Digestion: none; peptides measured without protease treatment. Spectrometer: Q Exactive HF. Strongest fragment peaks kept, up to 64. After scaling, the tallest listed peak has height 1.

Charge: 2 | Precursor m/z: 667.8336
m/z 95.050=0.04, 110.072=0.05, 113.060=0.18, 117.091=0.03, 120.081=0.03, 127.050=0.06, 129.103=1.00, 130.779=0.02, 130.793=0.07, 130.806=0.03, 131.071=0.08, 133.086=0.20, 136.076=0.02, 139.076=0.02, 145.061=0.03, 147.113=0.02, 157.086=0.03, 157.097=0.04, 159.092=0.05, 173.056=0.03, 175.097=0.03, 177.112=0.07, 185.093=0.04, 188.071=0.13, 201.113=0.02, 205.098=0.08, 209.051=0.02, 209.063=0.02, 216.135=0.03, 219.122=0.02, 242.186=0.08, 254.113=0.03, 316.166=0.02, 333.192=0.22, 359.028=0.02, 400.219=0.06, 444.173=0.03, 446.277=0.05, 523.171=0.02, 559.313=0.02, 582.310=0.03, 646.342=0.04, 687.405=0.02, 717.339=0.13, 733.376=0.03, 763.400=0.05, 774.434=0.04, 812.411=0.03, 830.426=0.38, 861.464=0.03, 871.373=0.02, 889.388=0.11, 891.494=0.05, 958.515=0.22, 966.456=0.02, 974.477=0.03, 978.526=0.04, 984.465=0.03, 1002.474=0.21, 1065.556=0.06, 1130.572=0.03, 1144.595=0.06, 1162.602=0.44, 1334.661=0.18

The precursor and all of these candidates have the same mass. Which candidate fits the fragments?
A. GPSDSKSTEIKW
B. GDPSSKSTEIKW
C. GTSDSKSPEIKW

GDPSSKSTEIKW, listed as B. b and y ion matches: 10 for A, 13 for B and 6 for C.

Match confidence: confident, 99%
Fragment matches: 145.061: a2+; 159.092: immonium W; 173.056: b2+; 205.098: y1+; 316.166: y2-NH3+; 333.192: y2+; 400.219: internal-PSSK; 444.173: b5+; 446.277: y3+; 763.400: y6+; 871.373: b9-H2O+; 889.388: b9+; 891.494: y7+; 974.477: a10+; 978.526: y8+; 984.465: b10-H2O+; 1002.474: b10+; 1065.556: y9+; 1130.572: b11+; 1144.595: y10-H2O+; 1162.602: y10+; 1334.661: p+